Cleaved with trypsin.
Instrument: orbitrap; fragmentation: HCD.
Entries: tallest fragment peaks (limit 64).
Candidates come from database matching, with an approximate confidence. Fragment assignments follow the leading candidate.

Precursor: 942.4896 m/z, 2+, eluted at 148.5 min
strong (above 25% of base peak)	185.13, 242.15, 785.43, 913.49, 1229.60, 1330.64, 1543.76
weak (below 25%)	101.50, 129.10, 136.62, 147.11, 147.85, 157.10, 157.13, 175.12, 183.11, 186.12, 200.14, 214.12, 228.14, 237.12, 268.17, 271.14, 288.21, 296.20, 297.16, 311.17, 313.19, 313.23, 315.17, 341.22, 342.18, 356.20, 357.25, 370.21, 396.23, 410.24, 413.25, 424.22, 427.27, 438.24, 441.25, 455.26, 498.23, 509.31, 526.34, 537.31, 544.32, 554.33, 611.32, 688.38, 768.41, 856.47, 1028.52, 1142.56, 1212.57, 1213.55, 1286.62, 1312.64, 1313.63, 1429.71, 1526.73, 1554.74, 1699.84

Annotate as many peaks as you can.
175.12 is y1; 288.21 is y2; 544.32 is y5; 688.38 is y7; 785.43 is y8; 913.49 is y10; 1142.56 is y12; 1229.60 is y13; 1330.64 is y14; 1429.71 is y15; 1543.76 is y16; 1699.84 is y18; 185.13 is b2; 242.15 is b3; 341.22 is b4; 455.26 is b5; 554.33 is b6; 768.41 is y8-NH3; 1212.57 is y13-NH3; 1312.64 is y14-H2O; 1313.63 is y14-NH3; 1526.73 is y16-NH3; 438.24 is b5-NH3; 537.31 is b6-NH3; 157.13 is a2; 313.23 is a4; 427.27 is a5; 526.34 is a6; 129.10 is GV-CO internal; 157.10 is GV internal; 186.12 is VN-CO internal; 214.12 is VN internal; 228.14 is AGV internal; 271.14 is GVN internal; 297.16 is NVT-H2O internal; 313.19 is VNV internal; 315.17 is NVT internal; 342.18 is AGVN internal; 370.21 is GVNV internal; 498.23 is PGSGAQ internal

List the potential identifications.
IAGVNVTSNDGAPGSGAQIR
Chance of being right: 0.99
Alternatives: none close

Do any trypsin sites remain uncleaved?
No missed cleavages.

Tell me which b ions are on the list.
b2, b3, b4, b5 and b6.

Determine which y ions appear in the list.
y1, y2, y5, y7, y8, y10, y12, y13, y14, y15, y16 and y18.